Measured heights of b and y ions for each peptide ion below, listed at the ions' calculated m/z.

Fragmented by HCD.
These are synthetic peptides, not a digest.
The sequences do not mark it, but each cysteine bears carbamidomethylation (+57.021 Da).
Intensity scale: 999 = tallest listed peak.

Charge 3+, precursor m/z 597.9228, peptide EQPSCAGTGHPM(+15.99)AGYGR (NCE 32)
175.119	34	y1
232.140	34	y2
258.108	292	b2
384.179	225	y7++
452.225	67	y4
452.708	34	y8++
481.219	34	y9++
523.262	79	y5
531.743	56	y10++
560.254	292	y11++
595.772	337	y12++
670.298	34	y6
675.788	370	y13++
719.304	438	y14++
767.350	415	y7
767.830	999	y15++
904.409	45	y8
961.431	67	y9
1062.479	22	y10
1119.500	67	y11
1190.537	34	y12

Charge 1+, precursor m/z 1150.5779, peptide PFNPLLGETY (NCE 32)
245.128	200	b2
283.129	40	y2
359.171	999	b3
456.224	380	b4
569.308	460	b5
582.277	70	y5
682.392	240	b6
695.361	20	y6
739.414	110	b7
792.414	480	y7
868.456	80	b8
906.457	30	y8
969.504	50	b9

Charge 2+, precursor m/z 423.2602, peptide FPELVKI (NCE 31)
132.102	250	y1
245.128	150	b2
260.197	430	y2
349.726	999	y6++
359.265	170	y3
374.171	170	b3
472.349	170	y4
487.255	130	b4
601.392	280	y5
698.445	300	y6
714.419	30	b6

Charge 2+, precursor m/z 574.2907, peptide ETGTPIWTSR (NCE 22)
175.119	20	y1
231.098	80	b2
262.151	50	y2
288.119	20	b3
363.199	130	y3
380.211	420	y6++
389.167	180	b4
430.735	20	y7++
459.246	10	y8++
509.769	30	y9++
549.278	290	y4
599.304	20	b6
662.362	30	y5
759.415	999	y6
860.462	20	y7
917.484	190	y8

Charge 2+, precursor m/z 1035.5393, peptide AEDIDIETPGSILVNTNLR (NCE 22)
175.119	30	y1
316.114	60	b3
402.246	20	y3
429.198	50	b4
503.294	30	y4
544.225	160	b5
617.337	180	y5
657.309	200	b6
716.405	100	y6
763.930	20	y14++
786.352	180	b7
821.444	20	y15++
829.489	150	y7
877.986	20	y16++
887.399	390	b8
935.499	10	y17++
942.573	50	y8
984.452	20	b9
1029.605	40	y9
1086.627	40	y10
1128.505	30	b11
1183.679	999	y11
1241.590	50	b12
1284.727	370	y12
1354.674	40	b13
1413.770	350	y13
1453.742	80	b14
1526.854	60	y14
1567.785	20	b15
1641.881	80	y15
1895.960	20	b18

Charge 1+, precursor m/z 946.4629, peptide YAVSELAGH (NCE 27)
156.077	829	y1
213.098	619	y2
235.108	180	b2
284.135	999	y3
334.176	170	b3
397.219	799	y4
526.262	260	y5
550.251	430	b5
613.294	549	y6
663.335	280	b6
712.362	270	y7
734.372	280	b7
791.393	280	b8

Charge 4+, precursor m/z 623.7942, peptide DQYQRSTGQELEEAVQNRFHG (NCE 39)
213.098	619	y2
244.093	999	b2
360.167	130	y3
379.688	90	y6++
407.156	60	b3
429.222	170	y7++
464.741	150	y8++
516.268	190	y4
529.262	200	y9++
593.784	170	y10++
597.263	60	b10++
630.311	609	y5
650.326	120	y11++
714.847	60	y12++
758.369	959	y6
857.438	549	y7
879.396	70	b7
901.427	90	y16++
928.475	649	y8
1057.517	430	y9
1064.476	90	b9
1186.560	270	y10
1193.518	60	b10

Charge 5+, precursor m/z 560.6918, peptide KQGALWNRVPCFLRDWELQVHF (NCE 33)
166.086	190	y1
257.161	60	b2
265.640	30	y4++
303.145	999	y2
314.182	50	b3
318.847	30	b8+++
322.182	80	y5++
342.695	30	b6++
385.219	380	b4
402.214	250	y3
477.767	180	b8++
498.303	420	b5
527.301	210	b9++
530.272	250	y4
575.828	40	b10++
582.952	20	y13+++
614.658	220	b15+++
643.356	200	y5
655.843	90	b11++
668.009	70	y15+++
671.849	60	y10++
676.684	230	b16+++
684.383	30	b6
706.023	320	y16+++
719.699	450	b17+++
729.377	40	b12++
745.383	100	y11++
757.393	50	b18+++
768.049	170	y17+++
798.426	10	b7
800.079	30	b19+++
825.398	20	y12++
873.925	30	y13++
1001.509	70	y15++
1079.044	20	b17++

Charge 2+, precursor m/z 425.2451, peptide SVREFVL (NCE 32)
132.102	490	y1
187.108	20	b2
231.170	40	y2
310.164	20	b5++
343.209	60	b3
472.251	270	b4
619.320	999	b5
663.382	90	y5
718.388	390	b6

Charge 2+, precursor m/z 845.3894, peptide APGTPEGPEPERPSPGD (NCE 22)
169.097	30	b2
226.119	10	b3
288.119	90	y3
327.166	430	b4
472.204	80	y5
553.262	130	b6
569.262	10	y11++
609.791	10	b12++
610.283	50	b7
628.305	60	y6
682.310	699	y13++
701.833	70	b14++
732.834	60	y14++
761.344	160	y15++
778.871	40	b16++
809.871	280	y16++
836.378	999	b9
854.400	180	y8
1062.474	30	b11
1080.496	90	y10
1137.517	140	y11
1218.575	40	b12
1363.612	350	y13
1402.660	20	b14
1521.682	30	y15

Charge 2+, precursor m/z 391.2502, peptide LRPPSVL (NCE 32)
132.102	649	y1
231.170	90	y2
232.653	20	b4++
270.192	310	b2
276.169	30	b5++
325.703	30	b6++
367.245	80	b3
415.255	40	y4
512.308	160	y5
551.330	999	b5
650.398	470	b6
668.409	50	y6

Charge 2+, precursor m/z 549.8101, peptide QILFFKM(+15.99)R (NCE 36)
175.119	519	y1
242.150	679	b2
299.163	120	y4++
322.154	240	y2
355.234	200	b3
372.697	320	y5++
429.239	240	y6++
450.249	559	y3
597.318	999	y4
744.386	999	y5
857.470	959	y6

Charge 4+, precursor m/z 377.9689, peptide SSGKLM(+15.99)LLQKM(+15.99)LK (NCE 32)
147.113	999	y1
175.071	382	b2
260.197	493	y2
268.167	49	y4++
310.657	49	b6++
388.739	173	y6++
407.232	629	y3
417.226	234	b11+++
426.594	86	y10+++
445.281	173	y7++
445.601	210	y11+++
474.612	123	y12+++
518.798	259	y8++
535.327	666	y4
575.340	407	y9++
663.386	629	y5
776.470	333	y6
889.554	210	y7